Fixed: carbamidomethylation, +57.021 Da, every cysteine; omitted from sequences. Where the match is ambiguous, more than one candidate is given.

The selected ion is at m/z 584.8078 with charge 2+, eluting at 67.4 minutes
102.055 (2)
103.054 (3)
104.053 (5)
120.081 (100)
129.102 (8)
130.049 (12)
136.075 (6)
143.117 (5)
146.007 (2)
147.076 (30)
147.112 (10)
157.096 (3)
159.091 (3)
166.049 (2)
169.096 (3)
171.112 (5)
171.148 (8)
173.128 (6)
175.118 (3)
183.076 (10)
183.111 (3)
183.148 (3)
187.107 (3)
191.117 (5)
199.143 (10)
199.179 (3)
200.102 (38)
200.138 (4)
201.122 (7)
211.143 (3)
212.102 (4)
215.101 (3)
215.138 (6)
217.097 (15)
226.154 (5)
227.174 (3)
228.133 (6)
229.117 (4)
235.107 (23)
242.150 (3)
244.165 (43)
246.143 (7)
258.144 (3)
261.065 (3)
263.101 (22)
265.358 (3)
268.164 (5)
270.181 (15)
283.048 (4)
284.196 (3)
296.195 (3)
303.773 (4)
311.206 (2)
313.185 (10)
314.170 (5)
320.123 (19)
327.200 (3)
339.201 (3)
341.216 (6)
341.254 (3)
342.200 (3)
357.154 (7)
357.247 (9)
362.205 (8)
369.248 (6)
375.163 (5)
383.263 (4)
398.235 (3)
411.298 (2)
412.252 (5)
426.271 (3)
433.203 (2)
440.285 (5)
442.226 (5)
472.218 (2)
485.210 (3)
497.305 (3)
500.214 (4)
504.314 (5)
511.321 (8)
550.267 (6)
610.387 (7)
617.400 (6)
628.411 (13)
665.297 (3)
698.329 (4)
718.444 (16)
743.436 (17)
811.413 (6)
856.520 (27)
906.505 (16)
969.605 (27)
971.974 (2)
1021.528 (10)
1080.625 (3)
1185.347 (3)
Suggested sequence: FDGMTLFLPK [99%]
Modifications: none
Theoretical neutral mass: 1167.5998 Da
Mass error: +1.1 ppm
Share of listed intensity explained: 38%
Cleavages seen: 9 of 9
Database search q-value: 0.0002
Interpreted peaks: imm(M) (104.05), imm(F) (120.08), y(1)-H2O+ (129.10), y(1)+ (147.11), y(2)-H2O+ (226.15), a(2)+ (235.11), y(2)+ (244.17), b(2)+ (263.10), b(3)+ (320.12), y(3)+ (357.25), int(TLF) (362.21), y(4)+ (504.31), y(5)+ (617.40), b(6)+ (665.30), y(6)+ (718.44), y(8)+ (906.51), y(9)+ (1021.53)

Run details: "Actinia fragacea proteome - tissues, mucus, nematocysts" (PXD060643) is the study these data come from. The sample under study is from Actinia fragacea. The proteins had been digested by trypsin. Measured on Q Exactive HF.